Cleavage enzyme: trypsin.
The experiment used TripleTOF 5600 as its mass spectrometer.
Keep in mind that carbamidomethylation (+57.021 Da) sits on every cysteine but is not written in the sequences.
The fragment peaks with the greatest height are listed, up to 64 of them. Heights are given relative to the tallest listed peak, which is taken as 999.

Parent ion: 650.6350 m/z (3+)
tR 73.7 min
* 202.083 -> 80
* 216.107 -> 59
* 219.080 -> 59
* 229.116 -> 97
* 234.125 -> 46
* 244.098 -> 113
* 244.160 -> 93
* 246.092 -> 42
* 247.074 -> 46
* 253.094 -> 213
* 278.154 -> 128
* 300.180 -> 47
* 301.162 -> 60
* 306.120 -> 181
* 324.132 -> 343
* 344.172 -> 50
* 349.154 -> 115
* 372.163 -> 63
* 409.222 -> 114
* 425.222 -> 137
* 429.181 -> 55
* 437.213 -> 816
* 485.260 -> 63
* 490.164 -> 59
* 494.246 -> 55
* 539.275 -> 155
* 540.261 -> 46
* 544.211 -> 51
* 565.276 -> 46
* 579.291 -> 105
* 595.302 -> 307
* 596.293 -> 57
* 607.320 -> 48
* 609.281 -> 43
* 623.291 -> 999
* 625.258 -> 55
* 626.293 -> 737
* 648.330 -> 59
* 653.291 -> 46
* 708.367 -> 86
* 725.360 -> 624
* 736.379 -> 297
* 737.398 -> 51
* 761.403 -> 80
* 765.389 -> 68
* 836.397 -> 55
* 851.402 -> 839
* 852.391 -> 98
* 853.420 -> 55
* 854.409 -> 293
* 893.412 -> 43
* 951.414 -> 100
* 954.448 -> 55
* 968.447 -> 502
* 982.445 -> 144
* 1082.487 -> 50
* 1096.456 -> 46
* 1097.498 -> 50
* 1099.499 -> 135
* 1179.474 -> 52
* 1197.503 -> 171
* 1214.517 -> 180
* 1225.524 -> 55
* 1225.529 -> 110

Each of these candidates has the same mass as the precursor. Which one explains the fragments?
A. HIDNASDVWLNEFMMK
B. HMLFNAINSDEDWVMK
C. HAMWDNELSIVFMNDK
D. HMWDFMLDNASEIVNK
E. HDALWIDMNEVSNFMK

E fits best. Looking at matched b and y ions, we get 2 for A, 1 for B, 0 for C, 0 for D and 17 for E.

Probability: 99%
Annotation:
278.154 → y2
425.222 → y3
539.275 → y4
626.293 → y5
725.360 → y6
854.409 → y7
968.447 → y8
1099.499 → y9
1214.517 → y10
253.094 → b2
324.132 → b3
437.213 → b4
623.291 → b5
736.379 → b6
851.402 → b7
982.445 → b8
1225.529 → b10
609.281 → y5-NH3
836.397 → y7-H2O
951.414 → y8-NH3
1197.503 → y10-NH3
306.120 → b3-H2O
409.222 → a4
595.302 → a5
954.448 → a8
202.083 → int SN
219.080 → int DM-CO
229.116 → int ID
246.092 → int MN
247.074 → int DM
490.164 → int DMNE